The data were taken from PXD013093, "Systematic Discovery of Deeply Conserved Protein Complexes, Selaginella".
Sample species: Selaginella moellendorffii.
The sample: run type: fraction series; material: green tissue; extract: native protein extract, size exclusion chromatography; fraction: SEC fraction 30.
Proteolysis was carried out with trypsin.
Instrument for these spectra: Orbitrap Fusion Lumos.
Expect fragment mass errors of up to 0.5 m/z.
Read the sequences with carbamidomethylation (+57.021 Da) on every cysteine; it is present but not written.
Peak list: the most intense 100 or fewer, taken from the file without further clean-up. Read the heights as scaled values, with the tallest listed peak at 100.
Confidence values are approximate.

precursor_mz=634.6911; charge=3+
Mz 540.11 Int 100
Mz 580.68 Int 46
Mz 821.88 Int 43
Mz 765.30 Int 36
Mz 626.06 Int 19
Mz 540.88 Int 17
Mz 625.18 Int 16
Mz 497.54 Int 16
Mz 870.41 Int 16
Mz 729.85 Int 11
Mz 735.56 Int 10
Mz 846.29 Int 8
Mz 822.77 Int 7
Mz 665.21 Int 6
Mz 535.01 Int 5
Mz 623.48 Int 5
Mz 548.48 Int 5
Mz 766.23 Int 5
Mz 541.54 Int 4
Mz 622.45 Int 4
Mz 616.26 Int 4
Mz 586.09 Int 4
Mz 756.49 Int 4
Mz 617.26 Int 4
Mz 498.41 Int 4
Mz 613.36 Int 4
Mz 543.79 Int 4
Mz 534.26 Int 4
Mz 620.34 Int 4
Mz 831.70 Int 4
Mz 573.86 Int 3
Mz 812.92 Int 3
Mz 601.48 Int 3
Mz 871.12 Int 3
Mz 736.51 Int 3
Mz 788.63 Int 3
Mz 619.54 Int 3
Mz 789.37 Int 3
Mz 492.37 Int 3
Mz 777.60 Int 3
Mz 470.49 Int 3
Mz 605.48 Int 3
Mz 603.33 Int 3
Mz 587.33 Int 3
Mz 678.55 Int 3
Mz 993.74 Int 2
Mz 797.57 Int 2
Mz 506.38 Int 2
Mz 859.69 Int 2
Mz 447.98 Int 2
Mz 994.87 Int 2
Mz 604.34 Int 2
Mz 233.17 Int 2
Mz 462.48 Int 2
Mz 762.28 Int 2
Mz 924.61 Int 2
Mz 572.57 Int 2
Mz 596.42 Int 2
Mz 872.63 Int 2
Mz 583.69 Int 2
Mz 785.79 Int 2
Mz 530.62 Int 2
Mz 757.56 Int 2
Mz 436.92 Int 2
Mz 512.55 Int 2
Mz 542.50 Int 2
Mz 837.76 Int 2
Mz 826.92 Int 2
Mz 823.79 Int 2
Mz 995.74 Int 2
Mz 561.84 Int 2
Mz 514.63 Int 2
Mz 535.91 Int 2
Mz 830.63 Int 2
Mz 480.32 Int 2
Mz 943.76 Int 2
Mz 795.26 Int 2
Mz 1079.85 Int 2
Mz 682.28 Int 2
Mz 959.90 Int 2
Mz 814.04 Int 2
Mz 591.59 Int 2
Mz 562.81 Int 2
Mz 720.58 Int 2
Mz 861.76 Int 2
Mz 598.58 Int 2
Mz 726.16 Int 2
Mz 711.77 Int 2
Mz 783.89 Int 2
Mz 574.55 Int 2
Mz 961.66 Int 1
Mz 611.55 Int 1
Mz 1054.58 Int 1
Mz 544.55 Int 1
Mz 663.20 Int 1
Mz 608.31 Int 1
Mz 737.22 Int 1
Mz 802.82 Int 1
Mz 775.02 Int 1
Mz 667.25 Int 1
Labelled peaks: 580.68 y16+++ | 821.88 y15++ | 765.30 y14++ | 870.41 y16++ | 729.85 y13++ | 613.36 b6-H2O | 233.17 a2 | 572.57 y10++
Interpretation: YPIAEGQALKEELTIVK
Estimated confidence: firm, 98%
Matched intensity: 29%; Bonds covered: 5 of 16; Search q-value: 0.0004; Measured neutral mass: 1901.051 Da; Order not fixed by the main ion series: E5-Q7, A8-K17